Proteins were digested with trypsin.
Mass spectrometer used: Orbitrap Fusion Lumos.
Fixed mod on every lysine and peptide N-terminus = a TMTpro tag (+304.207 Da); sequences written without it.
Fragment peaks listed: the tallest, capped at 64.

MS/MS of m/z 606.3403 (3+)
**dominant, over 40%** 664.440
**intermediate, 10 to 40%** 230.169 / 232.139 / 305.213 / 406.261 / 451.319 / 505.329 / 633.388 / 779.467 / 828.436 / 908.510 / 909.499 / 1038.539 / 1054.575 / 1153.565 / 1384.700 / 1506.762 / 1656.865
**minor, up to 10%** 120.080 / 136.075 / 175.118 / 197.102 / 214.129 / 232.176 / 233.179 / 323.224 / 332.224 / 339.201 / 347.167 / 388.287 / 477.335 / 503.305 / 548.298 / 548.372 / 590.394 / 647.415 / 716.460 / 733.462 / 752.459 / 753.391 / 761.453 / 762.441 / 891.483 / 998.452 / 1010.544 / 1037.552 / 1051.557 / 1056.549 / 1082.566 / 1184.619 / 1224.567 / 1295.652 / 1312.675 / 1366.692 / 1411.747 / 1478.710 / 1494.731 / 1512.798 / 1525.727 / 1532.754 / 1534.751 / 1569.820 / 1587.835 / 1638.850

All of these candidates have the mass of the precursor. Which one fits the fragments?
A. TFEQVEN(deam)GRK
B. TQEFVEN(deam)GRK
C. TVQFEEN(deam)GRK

Answer: C, TVQFEEN(deam)GRK. b and y ions that find a matching peak: 10 for A, 10 for B and 15 for C.

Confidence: 99%
Interpreted peaks: 664.44: y3, 1153.57: b7, 779.47: y4, 633.39: b3, 451.32: y1, 305.21: cleaved tag, 406.26: b1, 908.51: y5, 909.50: b5, 505.33: b2, 1038.54: b6, 1312.68: y8, 120.08: immonium F, 1411.75: y9, 762.44: b4-H2O, 1184.62: y7, 1037.55: y6, 647.42: y3-NH3, 1366.69: b9, 761.45: y4-H2O, 590.39: y2-NH3, 477.34: a2, 1010.54: a6, 891.48: b5-H2O, 1295.65: y8-NH3, 214.13: internal-GR